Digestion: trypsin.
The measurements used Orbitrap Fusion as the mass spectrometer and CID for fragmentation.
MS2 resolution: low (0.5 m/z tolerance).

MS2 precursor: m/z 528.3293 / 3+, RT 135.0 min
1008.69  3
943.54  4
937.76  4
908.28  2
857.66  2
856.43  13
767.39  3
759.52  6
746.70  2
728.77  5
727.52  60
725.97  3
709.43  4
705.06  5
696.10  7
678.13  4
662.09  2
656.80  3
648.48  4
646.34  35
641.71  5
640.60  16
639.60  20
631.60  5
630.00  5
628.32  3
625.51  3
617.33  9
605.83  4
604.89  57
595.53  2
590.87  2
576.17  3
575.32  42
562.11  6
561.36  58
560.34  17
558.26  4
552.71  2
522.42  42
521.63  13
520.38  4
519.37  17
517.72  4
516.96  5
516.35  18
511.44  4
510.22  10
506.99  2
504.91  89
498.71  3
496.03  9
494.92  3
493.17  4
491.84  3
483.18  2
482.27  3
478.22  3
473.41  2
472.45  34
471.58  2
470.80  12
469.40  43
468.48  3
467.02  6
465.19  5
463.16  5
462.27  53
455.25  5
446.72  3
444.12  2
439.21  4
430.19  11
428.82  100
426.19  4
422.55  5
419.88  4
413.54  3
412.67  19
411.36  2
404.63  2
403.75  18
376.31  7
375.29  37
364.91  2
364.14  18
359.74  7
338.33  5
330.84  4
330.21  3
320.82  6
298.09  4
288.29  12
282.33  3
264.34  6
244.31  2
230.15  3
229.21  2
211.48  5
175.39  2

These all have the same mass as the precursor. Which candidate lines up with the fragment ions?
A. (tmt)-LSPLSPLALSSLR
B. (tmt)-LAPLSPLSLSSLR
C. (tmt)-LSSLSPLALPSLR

Candidate A: (tmt)-LSPLSPLALSSLR. The number of matched b and y ions is 16 for A, 8 for B and 8 for C.

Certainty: 0.99
Ions assigned: y2 = 288.29; b5++ = 364.14; y3 = 375.29; y3 isotope = 376.31; b6-H2O++ = 403.75; b6++ = 412.67; y8++ = 428.82; b2 = 430.19; y4 = 462.27; y4 isotope = 463.16; b7++ = 469.40; y9++ = 472.45; b8-H2O++ = 496.03; b8++ = 504.91; p-H2O+++ = 522.42; b9++ = 561.36; y5 = 575.32; y5 isotope = 576.17; b10++ = 604.89; b11-H2O++ = 639.60; y6 = 646.34; b5 = 727.52; y7 = 759.52; y8 = 856.43; y9 = 943.54; b8 = 1008.69